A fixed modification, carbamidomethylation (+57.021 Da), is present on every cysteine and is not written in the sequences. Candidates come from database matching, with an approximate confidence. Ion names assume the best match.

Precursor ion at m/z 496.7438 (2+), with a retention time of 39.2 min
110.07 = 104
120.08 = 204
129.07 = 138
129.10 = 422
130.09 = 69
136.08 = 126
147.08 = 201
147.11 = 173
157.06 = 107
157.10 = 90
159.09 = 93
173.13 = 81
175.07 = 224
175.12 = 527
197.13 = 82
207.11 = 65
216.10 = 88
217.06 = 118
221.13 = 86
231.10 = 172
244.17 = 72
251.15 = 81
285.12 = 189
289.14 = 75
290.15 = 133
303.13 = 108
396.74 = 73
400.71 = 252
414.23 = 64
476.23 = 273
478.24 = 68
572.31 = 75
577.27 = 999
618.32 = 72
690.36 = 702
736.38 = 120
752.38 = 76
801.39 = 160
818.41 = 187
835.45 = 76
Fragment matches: 175.12 (y1 +R), 290.15 (y2 +D), 476.23 (y3 +W), 577.27 (y4 +T), 289.14 (y4(2+)), 690.36 (y5 +I), 818.41 (y6 +Q), 175.07 (b2 +SS), 303.13 (b3 +Q), 801.39 (y6-NH3), 400.71 (y6-H2O(2+)), 157.06 (b2-H2O), 285.12 (b3-H2O), 147.08 (a2), 216.10 (internal SQ), 159.09 (W immonium)
Putative peptide: SSQITWDR (confidence 0.99)
Mods: none; Calculated mass: 991.4723 Da; Precursor error: +0.7 ppm; Matched intensity: 61%; Cleavages seen: 6 of 7; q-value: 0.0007; Measured neutral mass: 991.473 Da; Order not fixed by the main ion series: none

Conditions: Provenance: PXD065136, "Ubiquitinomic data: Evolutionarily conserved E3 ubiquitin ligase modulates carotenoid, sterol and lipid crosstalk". The biological material was derived from Phaffia rhodozyma. The sample: strain: CBS 6938; genotype: wild type; material: cells; time: 12 h culture; extract: K-ε-GG ubiquitin remnant peptide enrichment. The sample was digested using trypsin. Instrument: Q Exactive HF-X; fragmentation: HCD.